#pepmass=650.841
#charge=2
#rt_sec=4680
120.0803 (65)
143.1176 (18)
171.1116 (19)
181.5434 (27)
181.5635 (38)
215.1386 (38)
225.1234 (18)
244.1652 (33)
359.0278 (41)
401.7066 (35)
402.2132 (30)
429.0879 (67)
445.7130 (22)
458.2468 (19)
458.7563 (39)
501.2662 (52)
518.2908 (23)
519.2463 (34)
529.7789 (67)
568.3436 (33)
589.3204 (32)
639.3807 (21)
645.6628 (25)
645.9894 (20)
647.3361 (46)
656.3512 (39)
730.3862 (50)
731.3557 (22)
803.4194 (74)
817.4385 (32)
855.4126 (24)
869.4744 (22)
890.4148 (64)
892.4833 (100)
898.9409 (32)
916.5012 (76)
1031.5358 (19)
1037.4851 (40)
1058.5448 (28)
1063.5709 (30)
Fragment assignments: 215.1386 a2, 225.1234 b2-18, 501.2662 y9^2+, 518.2908 y4, 529.7789 y10^2+, 647.3361 y5, 817.4385 y7, 1058.5448 y10
Interpretation: ELGPSGIETELR [0.90]
Modifications: none | Calculated monoisotopic mass: 1299.6670 Da | Bond coverage: 5 of 11 | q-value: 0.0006 | Organism: Mus musculus
Probable co-eluting peptide: RPPSAFFLFC[Carbamidomethyl]SENRPK, charge 3, m/z 651.66; its peaks: 244.1652 y2, 656.3512 b6, 730.3862 y6, 803.4194 b7, 890.4148 y7, 916.5012 b8, 1037.4851 y8, 1063.5709 b9

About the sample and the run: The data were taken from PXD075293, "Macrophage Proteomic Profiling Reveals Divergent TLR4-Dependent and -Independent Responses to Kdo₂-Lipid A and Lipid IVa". Source organism: Mus musculus. Experimental condition: strain: immortalized bone-marrow-derived macrophages (iBMDM); material: cells; genotype: AOAH knockout; treatment: Pam3CSK4 priming then transfected Kdo2-lipid A (double stimulation); time: 6 h priming then 24 h transfection. Digestion of the proteins employed trypsin. The peptide ions were fragmented by HCD; the mass spectrometer was LTQ Orbitrap Elite.